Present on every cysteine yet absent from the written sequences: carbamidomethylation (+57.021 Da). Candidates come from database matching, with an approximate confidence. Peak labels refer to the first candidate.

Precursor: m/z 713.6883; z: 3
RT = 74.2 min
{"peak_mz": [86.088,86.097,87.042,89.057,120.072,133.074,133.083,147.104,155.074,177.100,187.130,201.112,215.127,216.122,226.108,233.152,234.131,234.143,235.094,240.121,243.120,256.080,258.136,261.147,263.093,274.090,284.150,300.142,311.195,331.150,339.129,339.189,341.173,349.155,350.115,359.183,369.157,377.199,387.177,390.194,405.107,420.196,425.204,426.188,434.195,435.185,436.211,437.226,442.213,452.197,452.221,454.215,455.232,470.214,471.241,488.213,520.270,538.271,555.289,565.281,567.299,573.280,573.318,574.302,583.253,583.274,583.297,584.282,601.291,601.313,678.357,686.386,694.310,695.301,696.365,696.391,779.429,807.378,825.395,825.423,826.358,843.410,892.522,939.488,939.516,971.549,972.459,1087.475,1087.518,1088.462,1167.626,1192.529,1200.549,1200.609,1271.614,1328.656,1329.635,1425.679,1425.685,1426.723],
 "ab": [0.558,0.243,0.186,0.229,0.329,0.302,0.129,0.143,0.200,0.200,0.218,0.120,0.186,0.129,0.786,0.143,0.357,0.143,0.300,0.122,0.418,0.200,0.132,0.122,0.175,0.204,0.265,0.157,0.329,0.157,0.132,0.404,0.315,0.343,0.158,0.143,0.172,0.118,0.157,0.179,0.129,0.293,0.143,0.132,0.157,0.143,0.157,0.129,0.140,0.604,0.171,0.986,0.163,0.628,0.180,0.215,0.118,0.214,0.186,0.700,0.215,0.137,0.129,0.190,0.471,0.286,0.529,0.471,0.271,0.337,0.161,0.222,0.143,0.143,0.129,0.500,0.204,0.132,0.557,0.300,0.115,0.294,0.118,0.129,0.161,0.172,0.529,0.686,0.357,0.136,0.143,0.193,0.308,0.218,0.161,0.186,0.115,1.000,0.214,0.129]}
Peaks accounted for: 86.10 imm L/I, 234.14 y2+, 583.27 y5+, 583.30 b6-H2O+, 601.31 b6+, 694.31 y6-H2O+, 695.30 y6-NH3+, 696.39 b7-H2O+, 807.38 y7-H2O+, 825.40 y7+, 939.52 b10+, 972.46 y8+, 1087.48 y9+, 1167.63 b12+, 1271.61 y11+, 1328.66 y12+, 1425.69 y13+
Best hit: EGSLTLIPGALDFLEYAN(deam)SK (prob. 95%)
Monoisotopic mass: 2138.0783 Da
Error: -16.5 ppm
Cleavages seen: 10 of 19
Stretches of unproven order: E1-L6, L14-E15, Y16-N18, S19-K20

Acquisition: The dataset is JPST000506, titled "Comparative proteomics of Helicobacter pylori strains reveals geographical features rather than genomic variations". Conditions of this sample: organism: Helicobacter pylori. The peptides result from digestion with trypsin.